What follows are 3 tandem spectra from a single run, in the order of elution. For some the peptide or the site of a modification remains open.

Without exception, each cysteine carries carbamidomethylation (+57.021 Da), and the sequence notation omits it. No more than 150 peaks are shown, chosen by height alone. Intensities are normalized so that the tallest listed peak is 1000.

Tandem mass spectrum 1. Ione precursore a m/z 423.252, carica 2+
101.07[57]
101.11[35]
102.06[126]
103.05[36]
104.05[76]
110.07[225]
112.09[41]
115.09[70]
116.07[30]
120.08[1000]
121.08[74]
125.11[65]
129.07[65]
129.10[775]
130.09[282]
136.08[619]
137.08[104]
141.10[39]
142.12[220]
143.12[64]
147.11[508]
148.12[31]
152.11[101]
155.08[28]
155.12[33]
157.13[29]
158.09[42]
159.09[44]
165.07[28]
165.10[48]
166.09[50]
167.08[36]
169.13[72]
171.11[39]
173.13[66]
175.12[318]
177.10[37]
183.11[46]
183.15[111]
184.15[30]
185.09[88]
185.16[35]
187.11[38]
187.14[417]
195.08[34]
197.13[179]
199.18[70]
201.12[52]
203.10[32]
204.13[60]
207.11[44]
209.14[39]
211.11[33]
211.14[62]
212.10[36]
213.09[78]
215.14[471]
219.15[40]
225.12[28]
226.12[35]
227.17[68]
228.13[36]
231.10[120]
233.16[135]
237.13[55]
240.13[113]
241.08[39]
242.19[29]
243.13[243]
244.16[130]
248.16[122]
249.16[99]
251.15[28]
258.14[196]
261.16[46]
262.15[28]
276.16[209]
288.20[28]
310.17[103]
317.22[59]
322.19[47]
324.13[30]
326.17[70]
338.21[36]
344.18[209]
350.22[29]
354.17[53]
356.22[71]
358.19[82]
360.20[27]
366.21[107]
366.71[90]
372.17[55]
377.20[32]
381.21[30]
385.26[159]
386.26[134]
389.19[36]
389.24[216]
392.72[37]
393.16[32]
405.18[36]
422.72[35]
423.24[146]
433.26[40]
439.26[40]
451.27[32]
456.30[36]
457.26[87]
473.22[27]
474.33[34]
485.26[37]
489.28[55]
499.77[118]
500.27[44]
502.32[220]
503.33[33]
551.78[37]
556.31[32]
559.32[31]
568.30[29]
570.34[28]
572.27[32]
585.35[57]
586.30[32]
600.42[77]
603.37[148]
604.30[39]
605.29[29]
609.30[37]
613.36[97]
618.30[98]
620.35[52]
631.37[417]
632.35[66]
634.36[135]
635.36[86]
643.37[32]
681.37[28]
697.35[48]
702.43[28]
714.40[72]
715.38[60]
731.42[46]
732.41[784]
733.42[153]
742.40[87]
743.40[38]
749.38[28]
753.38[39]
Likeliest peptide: LTELLEK
Est. probability: 95%
Modified residues: none; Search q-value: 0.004; Order taken from the database: none
What each peak is: Imm-K = 101.11, Imm-E = 102.06, y1-H2O = 129.10, y1-NH3 = 130.09, y1 = 147.11, y1 M+1 = 148.12, a2 = 187.14, b2-H2O = 197.13, b2 = 215.14, y2-H2O = 258.14, y2 = 276.16, b3-H2O = 326.17, int(ELL-H2O) = 338.21, b3 = 344.18, int(ELL) = 356.22, y3 = 389.24, b4-H2O = 439.26, int(ELLE) = 485.26, y4 = 502.32, y4 M+1 = 503.33, y5-H2O = 613.36, y5 = 631.37, y6-H2O = 714.40, y6 = 732.41, y6 M+1 = 733.42
Likely co-fragmented peptide: HVLTLTDQVSR [z=3] - y1 = 175.12, b2 = 237.13, y2 = 262.15, b3 = 350.22, b4 = 451.27, y4 = 489.28, y5 = 604.30

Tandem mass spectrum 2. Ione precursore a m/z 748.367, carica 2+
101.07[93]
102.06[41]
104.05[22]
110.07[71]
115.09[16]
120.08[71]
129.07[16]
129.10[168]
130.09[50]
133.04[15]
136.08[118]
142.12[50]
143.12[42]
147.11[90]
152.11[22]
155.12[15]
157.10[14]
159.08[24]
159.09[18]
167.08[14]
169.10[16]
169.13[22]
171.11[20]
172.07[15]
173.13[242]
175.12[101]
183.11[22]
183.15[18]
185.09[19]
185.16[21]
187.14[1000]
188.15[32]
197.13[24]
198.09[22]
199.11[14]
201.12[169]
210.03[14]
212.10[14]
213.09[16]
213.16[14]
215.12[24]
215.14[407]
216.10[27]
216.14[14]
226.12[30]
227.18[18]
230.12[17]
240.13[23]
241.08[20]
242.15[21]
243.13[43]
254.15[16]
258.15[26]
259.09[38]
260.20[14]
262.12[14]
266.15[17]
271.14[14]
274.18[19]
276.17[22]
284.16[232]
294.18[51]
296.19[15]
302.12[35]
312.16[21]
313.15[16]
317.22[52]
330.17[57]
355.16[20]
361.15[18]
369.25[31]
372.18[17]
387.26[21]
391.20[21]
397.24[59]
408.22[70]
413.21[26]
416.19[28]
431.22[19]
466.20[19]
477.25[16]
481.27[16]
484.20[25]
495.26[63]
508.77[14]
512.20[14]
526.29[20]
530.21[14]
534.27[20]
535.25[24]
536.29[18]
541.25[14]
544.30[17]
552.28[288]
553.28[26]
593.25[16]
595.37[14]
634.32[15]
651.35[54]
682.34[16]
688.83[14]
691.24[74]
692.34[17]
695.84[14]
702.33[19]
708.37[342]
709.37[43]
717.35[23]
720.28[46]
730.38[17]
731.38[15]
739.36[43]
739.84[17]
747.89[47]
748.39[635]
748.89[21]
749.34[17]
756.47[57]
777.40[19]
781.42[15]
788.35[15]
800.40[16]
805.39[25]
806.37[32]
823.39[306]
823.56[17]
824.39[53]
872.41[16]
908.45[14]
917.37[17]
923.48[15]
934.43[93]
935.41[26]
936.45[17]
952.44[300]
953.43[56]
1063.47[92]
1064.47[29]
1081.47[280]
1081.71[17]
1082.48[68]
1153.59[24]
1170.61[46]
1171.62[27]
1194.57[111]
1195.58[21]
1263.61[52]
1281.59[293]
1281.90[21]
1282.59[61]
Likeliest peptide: unidentified

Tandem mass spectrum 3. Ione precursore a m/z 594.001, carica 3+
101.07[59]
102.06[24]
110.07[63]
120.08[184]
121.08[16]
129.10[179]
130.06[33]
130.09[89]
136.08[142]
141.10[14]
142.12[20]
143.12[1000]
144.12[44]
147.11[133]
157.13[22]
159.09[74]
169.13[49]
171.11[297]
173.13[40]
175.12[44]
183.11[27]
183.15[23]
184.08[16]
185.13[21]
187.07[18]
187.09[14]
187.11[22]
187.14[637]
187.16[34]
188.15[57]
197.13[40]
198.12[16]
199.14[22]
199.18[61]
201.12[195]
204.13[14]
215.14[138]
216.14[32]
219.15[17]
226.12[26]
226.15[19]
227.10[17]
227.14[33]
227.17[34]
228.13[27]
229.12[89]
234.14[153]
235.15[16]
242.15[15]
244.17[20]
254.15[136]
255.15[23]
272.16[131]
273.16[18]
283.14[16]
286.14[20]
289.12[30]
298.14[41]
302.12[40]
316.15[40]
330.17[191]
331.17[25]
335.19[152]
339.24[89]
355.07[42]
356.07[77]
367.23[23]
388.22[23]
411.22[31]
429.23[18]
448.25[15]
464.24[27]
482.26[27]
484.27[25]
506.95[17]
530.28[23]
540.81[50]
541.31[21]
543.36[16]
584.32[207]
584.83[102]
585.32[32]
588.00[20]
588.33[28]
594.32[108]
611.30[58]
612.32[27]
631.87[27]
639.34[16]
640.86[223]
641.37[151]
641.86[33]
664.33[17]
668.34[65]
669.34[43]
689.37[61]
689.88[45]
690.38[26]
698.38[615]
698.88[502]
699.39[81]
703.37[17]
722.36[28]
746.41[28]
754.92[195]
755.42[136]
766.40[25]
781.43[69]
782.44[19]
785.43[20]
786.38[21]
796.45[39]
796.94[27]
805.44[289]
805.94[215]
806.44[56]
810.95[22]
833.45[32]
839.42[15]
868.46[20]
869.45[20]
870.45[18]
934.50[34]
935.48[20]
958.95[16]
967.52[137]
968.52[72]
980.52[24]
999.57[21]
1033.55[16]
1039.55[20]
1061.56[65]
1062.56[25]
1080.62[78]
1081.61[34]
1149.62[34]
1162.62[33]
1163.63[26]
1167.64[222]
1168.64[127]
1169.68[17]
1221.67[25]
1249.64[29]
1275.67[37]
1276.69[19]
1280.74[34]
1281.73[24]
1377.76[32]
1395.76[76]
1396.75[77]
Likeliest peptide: unassigned

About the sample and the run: Species sampled: Mus musculus. Conditions of this sample: genotype: wild type; material: spleen; extract: integral membrane fraction (carbonate-extracted); time: adult. Peptides were generated by digestion with trypsin.